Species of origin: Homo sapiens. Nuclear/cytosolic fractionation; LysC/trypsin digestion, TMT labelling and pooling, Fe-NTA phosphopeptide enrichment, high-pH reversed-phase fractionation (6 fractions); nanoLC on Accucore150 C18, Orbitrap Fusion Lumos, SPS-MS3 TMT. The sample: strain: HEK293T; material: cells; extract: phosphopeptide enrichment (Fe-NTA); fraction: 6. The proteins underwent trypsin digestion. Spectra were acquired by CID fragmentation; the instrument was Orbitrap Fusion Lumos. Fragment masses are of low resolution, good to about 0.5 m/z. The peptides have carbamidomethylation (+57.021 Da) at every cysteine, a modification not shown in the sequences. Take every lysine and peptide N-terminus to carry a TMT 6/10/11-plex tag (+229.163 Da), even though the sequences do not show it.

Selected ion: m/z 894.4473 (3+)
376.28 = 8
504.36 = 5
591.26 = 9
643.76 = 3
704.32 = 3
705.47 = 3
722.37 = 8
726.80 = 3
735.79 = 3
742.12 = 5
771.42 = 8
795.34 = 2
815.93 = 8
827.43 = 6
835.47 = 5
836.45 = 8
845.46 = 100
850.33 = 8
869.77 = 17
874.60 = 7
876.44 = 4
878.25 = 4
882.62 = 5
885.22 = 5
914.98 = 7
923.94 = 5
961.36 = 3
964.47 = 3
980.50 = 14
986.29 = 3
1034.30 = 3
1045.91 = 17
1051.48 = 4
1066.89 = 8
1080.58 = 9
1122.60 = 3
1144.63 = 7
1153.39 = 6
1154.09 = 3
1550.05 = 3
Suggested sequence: HSPAGSQALQTT(+79.97)AASELMSQK - speculative, 30% / HS(+79.97)PAGSQALQTTAASELMSQK - speculative, 30% / HSPAGSQALQT(+79.97)TAASELMSQK - speculative, 20% / HSPAGS(+79.97)QALQTTAASELMSQK - speculative, 5%
Protein: NF-X1-type zinc finger protein NFXL1 (NFXL1, Q6ZNB6) | Protein positions: 64-84
Fragment matches (top candidate):
m/z 376.28: y1
m/z 504.36: y2
m/z 591.26: y3
m/z 704.32: y4-H2O
m/z 722.37: y4
m/z 735.79: b12-H2O++
m/z 771.42: b13-H2O++
m/z 815.93: b14++
m/z 835.47: y5
m/z 845.46: y14-H3PO4++
m/z 876.44: b7-H2O
m/z 914.98: b16-H2O++
m/z 923.94: b16++
m/z 964.47: y6
m/z 980.50: b17++
m/z 1045.91: b18++
m/z 1051.48: y7
m/z 1080.58: b19-H2O++
m/z 1122.60: y8
m/z 1144.63: b20-H2O++